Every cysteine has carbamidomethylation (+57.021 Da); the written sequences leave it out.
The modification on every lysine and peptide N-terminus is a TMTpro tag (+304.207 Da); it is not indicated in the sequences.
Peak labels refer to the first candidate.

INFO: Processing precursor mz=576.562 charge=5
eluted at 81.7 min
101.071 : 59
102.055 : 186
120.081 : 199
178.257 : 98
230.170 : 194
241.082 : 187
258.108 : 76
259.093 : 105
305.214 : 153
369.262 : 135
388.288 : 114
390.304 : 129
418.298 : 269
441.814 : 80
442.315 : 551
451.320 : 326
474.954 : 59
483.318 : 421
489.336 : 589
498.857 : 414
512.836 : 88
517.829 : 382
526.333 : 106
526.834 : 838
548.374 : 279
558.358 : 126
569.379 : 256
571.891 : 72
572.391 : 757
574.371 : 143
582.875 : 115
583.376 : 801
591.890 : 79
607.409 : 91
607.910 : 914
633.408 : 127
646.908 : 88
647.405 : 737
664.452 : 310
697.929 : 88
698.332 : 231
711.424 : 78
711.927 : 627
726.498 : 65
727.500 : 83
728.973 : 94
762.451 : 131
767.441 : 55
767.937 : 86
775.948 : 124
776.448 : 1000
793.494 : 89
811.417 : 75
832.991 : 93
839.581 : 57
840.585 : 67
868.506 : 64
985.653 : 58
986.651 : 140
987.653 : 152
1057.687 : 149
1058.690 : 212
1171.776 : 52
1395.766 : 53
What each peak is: 101.071: imm(Q); 102.055: imm(E); 120.081: imm(F); 241.082: int EE-H2O; 258.108: int QE; 259.093: int EE; 305.214: intact tag; 369.262: b1^2; 442.315: y2^2; 451.320: y1; 483.318: b3^2; 498.857: y3^2; 517.829: b4-H2O^2; 526.834: b4^2; 572.391: y4^2; 574.371: b5-H2O^2; 583.376: b5^2; 607.910: y5^2; 647.405: b6^2; 664.452: y6^2; 711.927: b7^2; 728.973: y7^2; 767.441: b8-H2O^2; 767.937: b8-NH3^2; 776.448: b8^2; 793.494: y8^2; 832.991: b9^2; 868.506: b10^2
Peptide: KVESLQEEIAFLKK
How sure: 0.99
Also possible: -
Calculated monoisotopic mass: 2877.7686 Da
Matched intensity: 67%
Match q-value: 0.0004
Source protein: Vimentin (Vim, P20152)
Precursor neutral mass: 2877.774 Da

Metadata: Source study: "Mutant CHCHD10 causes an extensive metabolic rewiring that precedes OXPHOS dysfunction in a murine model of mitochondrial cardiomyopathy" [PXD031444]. Sample species: Mus musculus. The sample: material: heart. Peptides were generated by digestion with trypsin. Instrument = Orbitrap Fusion Lumos; fragmentation = HCD.